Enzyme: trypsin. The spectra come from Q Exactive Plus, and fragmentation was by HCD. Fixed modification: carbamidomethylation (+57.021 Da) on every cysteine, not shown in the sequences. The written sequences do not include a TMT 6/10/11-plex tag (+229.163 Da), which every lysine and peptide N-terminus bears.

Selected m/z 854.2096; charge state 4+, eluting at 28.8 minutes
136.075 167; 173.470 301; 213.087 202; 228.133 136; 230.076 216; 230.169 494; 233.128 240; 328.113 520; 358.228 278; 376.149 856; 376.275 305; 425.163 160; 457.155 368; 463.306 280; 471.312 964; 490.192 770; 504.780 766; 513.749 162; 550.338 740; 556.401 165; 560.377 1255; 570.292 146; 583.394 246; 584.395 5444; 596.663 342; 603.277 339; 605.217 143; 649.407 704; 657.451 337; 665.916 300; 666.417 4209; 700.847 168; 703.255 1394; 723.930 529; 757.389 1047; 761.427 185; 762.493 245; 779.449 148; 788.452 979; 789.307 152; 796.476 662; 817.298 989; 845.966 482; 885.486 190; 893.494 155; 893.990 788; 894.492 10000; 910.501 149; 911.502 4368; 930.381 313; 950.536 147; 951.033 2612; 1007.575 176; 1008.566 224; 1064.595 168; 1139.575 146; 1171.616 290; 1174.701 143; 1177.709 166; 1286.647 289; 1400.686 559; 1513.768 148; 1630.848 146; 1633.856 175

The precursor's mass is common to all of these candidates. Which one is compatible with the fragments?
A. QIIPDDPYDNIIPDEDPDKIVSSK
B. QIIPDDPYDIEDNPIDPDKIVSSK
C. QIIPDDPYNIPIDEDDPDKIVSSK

Answer: A, QIIPDDPYDNIIPDEDPDKIVSSK. Ion types: b and y; matched: 24 for A, 17 for B and 16 for C.

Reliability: 99%
What each peak is: immonium Y 136.075 | int(PD) 213.087 | int(NI) 228.133 | int(DN) 230.076 | tag ion 230.169 | int(PDD) 328.113 | b1 358.228 | int(DPY) 376.149 | y1 376.275 | int(PDDP) 425.163 | int(PDED) 457.155 | y2 463.306 | b2 471.312 | int(PYDN) 490.192 | y3 550.338 | a3 556.401 | y6++ 560.377 | b3 584.395 | y12+++ 596.663 | int(PYDNI) 603.277 | y4 649.407 | int(KIVS) 657.451 | y8++ 666.417 | int(PDDPYD) 703.255 | y9++ 723.930 | y5 762.493 | b5-NH3 779.449 | y10++ 788.452 | b5 796.476 | y11++ 845.966 | y12-H2O++ 885.486 | b6-H2O 893.494 | y12++ 894.492 | b6 911.502 | y13++ 951.033 | y14++ 1007.575 | y15++ 1064.595 | b8 1171.616 | b9 1286.647 | b10 1400.686 | b11 1513.768